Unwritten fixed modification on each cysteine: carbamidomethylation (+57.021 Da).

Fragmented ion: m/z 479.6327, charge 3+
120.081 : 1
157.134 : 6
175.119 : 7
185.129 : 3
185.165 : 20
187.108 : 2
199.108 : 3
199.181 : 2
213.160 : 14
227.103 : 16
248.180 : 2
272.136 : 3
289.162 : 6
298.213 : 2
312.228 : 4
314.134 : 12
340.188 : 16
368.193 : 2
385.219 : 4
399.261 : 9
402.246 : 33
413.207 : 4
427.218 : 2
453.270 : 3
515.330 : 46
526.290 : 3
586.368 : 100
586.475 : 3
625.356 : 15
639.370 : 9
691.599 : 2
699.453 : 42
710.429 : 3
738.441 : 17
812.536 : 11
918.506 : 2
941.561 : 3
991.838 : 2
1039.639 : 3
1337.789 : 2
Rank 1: IVVSPEIIALLNR
How sure: almost certain
Mods: none
Precursor mass error: +0.0 ppm
Cleavages seen: 10 of 12
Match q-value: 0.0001
Protein match: Vacuolar protein sorting-associated protein 13 (LOC113507727, A0A7E5X254)
Position in protein: 1709-1721
Protein's organism: Trichoplusia ni
Measured neutral mass: 1435.876 Da
Ion assignments: 157.134 is IA-CO internal; 175.119 is y1; 185.129 is IA internal; 185.165 is a2; 187.108 is VS internal; 199.108 is PE-CO internal; 213.160 is b2; 227.103 is PE internal; 272.136 is y2-NH3; 289.162 is y2; 298.213 is IIA internal; 312.228 is b3; 314.134 is SPE internal; 340.188 is PEI internal; 385.219 is y3-NH3; 399.261 is b4; 402.246 is y3; 413.207 is VSPE internal; 427.218 is SPEI internal; 453.270 is PEII internal; 515.330 is y4; 586.368 is y5; 625.356 is b6; 699.453 is y6; 738.441 is b7; 812.536 is y7

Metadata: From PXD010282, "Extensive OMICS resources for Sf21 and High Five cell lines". Species in the dataset: Spodoptera frugiperda and Trichoplusia ni. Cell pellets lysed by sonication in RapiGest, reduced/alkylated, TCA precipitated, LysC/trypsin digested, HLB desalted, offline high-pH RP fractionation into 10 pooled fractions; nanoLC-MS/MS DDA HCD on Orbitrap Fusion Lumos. The sample: strain: High Five; material: cells; extract: tryptic peptides, high pH reversed-phase prefractionated; method: MaxQuant Andromeda peak list, HCD FTMS. Enzymatic digestion was performed using trypsin. Processing: isotope clusters collapsed and converted to charge 1; other peaks left as measured.